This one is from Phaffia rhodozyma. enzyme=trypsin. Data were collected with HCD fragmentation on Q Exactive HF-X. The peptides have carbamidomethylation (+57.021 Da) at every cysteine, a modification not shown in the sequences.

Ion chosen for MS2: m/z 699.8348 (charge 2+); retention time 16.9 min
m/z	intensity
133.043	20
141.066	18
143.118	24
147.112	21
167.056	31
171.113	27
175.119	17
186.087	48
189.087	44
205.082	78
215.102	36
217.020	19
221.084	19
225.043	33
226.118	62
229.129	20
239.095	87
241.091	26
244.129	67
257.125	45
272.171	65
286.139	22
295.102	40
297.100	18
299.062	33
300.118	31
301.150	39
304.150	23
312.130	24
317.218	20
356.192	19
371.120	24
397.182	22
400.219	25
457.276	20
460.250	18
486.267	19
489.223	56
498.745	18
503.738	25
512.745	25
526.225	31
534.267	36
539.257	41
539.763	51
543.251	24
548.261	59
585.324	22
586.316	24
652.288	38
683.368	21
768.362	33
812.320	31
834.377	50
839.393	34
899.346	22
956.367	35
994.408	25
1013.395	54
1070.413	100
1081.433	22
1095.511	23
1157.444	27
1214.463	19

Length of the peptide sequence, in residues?
Residue count: 14.

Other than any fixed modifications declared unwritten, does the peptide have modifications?
Yes, it carries a diglycine remnant of ubiquitin on K6.

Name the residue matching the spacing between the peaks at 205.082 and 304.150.
That is a gap of 99.068, so it matches valine (V) (residue mass 99.068).

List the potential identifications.
PQGNEK(gg)AGGAAVDA
Probability correct: 0.99

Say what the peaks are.
186.087 is internal-AGG; 205.082 is y_2; 226.118 is b_2; 257.125 is internal-AGGA; 286.139 is y_3-H2O; 304.150 is y_3; 397.182 is b_4; 503.738 is b_10-H2O(2+); 512.745 is b_10(2+); 526.225 is b_5; 539.257 is b_11-H2O(2+); 539.763 is b_11-H2O(2+) iso1; 543.251 is internal-GNEK(gg); 548.261 is b_11(2+); 768.362 is b_6; 839.393 is b_7; 1095.511 is b_11

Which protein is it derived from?
Ammonium transporter (AMT1, A0A0F7SN95), residues 481 to 494.

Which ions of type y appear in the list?
y2 and y3.

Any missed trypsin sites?
No site was missed.

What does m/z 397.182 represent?
The peak at m/z 397.182 is the ion b_4, which here means the first 4 residues (PQGN), charge 1+.